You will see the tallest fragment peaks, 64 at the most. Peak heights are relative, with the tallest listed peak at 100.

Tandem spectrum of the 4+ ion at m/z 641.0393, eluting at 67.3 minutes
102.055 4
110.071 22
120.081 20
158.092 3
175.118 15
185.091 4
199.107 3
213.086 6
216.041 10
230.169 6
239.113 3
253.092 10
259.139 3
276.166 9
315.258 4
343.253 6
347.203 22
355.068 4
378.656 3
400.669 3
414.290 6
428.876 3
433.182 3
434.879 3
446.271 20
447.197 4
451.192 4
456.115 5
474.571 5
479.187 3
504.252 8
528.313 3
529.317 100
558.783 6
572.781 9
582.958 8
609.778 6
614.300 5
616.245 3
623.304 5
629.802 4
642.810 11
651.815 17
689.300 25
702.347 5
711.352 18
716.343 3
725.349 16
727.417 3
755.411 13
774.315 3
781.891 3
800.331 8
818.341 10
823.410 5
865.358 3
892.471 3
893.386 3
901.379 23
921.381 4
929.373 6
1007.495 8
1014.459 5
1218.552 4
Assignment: (tmt)-IADPEHDHTGFLT(ph)EY(ph)VATR
P(correct): 0.99
Chemical formula: C104[13C]4H164N27[15N]O40P2 | Calculated mass: 2560.1239 Da | Share of listed intensity explained: 84% | Cleavages seen: 17 of 18 | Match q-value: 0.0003 | Protein's organism: Homo sapiens | Precursor neutral mass: 2560.128 Da | Stretches of unproven order: P4-E5
Matched peaks: 102.055 -> immonium E | 110.071 -> immonium H | 120.081 -> immonium F | 158.092 -> y1-NH3 | 175.118 -> y1 | 185.091 -> int DP-CO | 213.086 -> int DP | 216.041 -> immonium Y(ph) | 230.169 -> cleaved tag | 239.113 -> int HT | 253.092 -> int HD | 259.139 -> y2-NH3 | 276.166 -> y2 | 315.258 -> a1 | 343.253 -> b1 | 347.203 -> y3 | 400.669 -> y6-H2O++ | 414.290 -> b2 | 434.879 -> b10+++ | 446.271 -> y4 | 451.192 -> y7-H3PO4++ | 479.187 -> int DPEH | 504.252 -> b7++ | 529.317 -> b3 | 572.781 -> b8++ | 609.778 -> y10-H3PO4++ | 614.300 -> b9-H2O++ | 616.245 -> int PEHDH | 623.304 -> b9++ | 642.810 -> b10-H2O++ | 651.815 -> b10++ | 689.300 -> y5 | 716.343 -> b11-H2O++ | 725.349 -> b11++ | 727.417 -> a5 | 755.411 -> b5 | 781.891 -> b12++ | 800.331 -> y6-H2O | 818.341 -> y6 | 823.410 -> b13-H3PO4++ | 892.471 -> b6 | 901.379 -> y7-H3PO4 | 1007.495 -> b7 | 1014.459 -> y8-H3PO4 | 1218.552 -> y10-H3PO4

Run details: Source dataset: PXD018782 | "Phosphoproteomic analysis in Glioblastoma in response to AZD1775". The sample is from Homo sapiens. Experimental condition: strain: patient-derived xenograft line GBM12; material: glioblastoma xenograft tumour tissue; health: glioblastoma; method: TMT10plex labelling. Protein digestion was performed with trypsin. Fragmented using HCD.